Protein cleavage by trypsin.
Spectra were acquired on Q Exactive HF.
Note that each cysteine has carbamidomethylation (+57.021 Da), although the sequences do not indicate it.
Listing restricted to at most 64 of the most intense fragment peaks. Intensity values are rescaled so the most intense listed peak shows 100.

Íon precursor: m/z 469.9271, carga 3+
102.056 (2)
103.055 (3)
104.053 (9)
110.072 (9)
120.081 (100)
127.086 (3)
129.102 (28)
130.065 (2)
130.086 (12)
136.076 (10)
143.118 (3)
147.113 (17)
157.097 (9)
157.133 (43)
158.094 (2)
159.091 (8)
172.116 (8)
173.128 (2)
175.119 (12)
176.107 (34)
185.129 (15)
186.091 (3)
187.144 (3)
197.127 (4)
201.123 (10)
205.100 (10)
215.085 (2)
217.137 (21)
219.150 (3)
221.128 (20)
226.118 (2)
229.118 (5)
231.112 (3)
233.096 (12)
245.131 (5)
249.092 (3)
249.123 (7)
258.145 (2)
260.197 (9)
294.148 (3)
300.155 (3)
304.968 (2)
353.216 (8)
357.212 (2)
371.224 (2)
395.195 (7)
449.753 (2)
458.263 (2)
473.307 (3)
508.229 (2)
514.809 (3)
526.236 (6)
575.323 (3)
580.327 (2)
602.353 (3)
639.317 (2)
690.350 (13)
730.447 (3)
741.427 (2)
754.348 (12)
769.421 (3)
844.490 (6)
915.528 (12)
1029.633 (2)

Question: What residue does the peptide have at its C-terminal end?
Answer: K = lysine.

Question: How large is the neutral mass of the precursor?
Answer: By the relation M = (m/z − 1.00728) × 3, M is 1406.759 Da.

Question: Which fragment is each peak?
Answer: [(147.113, "y1"), (260.197, "y2"), (473.307, "y4"), (602.353, "y5"), (730.447, "y6"), (844.490, "y7"), (915.528, "y8"), (458.263, "y8++"), (514.809, "y9++"), (580.327, "y10++"), (249.123, "b2"), (129.102, "y1-H2O"), (130.086, "y1-NH3"), (357.212, "y6-NH3++"), (449.753, "y8-NH3++"), (231.112, "b2-H2O"), (221.128, "a2"), (102.056, "imm E"), (104.053, "imm M"), (120.081, "imm F")]

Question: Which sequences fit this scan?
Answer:
1) FTMIANKENVLK, probability 0.99
Further peaks fit a co-eluting peptide: ALDLMTM(ox)K [z=2] - b2 185.129, y2 294.148, b3 300.155, y3 395.195, y4 526.236, y5 639.317, y6 754.348